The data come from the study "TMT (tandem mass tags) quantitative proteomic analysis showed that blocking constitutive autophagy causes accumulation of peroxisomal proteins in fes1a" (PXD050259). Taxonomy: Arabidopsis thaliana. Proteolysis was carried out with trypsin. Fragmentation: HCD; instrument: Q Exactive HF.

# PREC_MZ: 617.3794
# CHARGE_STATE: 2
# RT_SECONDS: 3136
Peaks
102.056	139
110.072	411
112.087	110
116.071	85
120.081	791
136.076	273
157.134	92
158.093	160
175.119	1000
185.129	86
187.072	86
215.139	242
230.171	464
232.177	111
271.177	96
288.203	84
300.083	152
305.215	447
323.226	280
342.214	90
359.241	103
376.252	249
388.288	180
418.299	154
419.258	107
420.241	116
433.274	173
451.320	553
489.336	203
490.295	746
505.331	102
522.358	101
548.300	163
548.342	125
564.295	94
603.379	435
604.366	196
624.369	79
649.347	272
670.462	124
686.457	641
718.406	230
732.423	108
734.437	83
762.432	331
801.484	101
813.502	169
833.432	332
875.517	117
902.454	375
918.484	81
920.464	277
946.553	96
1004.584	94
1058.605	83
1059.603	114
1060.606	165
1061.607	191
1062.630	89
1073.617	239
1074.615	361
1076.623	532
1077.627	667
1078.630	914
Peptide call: (tmtpro)-QDTIIAIR
Certainty: 99%
Other possibilities: none found
Chemical formula: C48[13C]7H97N13[15N]2O16
Matched intensity: 26%
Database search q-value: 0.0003
Observed mass: 1232.744 Da
Residues whose order the peaks leave open: none
Ions assigned: 175.119 = y1; 288.203 = y2; 359.241 = y3; 686.457 = y6; 801.484 = y7; 433.274 = b1; 548.300 = b2; 649.347 = b3; 762.432 = b4; 875.517 = b5; 946.553 = b6; 158.093 = y1-NH3; 271.177 = y2-NH3; 342.214 = y3-NH3; 734.437 = a4; 112.087 = imm. R-NH3; 305.215 = cleaved tag